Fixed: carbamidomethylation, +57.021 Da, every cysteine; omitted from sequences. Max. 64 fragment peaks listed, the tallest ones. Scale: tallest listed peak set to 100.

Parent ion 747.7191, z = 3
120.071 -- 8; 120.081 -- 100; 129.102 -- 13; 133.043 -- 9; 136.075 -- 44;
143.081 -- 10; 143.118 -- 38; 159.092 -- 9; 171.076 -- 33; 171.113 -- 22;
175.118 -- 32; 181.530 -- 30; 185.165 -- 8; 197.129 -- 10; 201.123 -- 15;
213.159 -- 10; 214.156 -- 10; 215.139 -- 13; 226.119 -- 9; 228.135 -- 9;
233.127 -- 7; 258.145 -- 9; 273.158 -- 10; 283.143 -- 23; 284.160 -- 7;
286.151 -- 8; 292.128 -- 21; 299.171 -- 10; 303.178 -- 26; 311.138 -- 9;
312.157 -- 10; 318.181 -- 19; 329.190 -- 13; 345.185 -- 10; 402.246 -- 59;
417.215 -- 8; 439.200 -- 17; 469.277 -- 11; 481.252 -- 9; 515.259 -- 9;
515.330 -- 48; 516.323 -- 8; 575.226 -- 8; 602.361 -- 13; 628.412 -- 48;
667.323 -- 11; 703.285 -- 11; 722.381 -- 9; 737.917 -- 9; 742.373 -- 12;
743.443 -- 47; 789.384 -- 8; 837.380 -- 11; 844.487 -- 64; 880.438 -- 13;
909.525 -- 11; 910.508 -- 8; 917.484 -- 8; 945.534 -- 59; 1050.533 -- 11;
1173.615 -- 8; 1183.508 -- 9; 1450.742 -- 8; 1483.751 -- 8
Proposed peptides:
1) GIFYQIDSGSDLTTDLIVQR [near certain, 99%]
Modified residues: none | Precursor error: +1.3 ppm | Share of listed intensity explained: 64% | Bond coverage: 12 of 19 | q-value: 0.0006 | Order not fixed by the main ion series: G1-I2, Q5-I6, D7-L12
Identified fragments: y1 +R = 175.12, y2 +Q = 303.18, y3 +V = 402.25, y4 +I = 515.33, y5 +L = 628.41, y6 +D = 743.44, y7 +T = 844.49, y8 +T = 945.53, b2 +GI = 171.11, b3 +F = 318.18, b4 +Y = 481.25, b6 +QI = 722.38, y2-NH3 = 286.15, a2 = 143.12, internal IV-CO = 185.17, internal LT-H2O = 197.13, internal IV = 213.16, internal LT = 215.14, internal VQ = 228.14, internal FY-CO = 283.14, internal YQ = 292.13, internal FY = 311.14, internal FYQ = 439.20, immonium F = 120.08, immonium Y = 136.08

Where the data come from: Sample: Mus musculus. Recorded for this sample: material: liver extracellular matrix scaffold; genotype: wild type (Mfap2+/+ littermate); treatment: carbon tetrachloride (CCl4) injection; time: 8 weeks of CCl4; extract: decellularized insoluble matrix, in-solution digest. Protein digestion was performed with trypsin. MS2 spectra: HCD, acquired on LTQ Orbitrap Elite.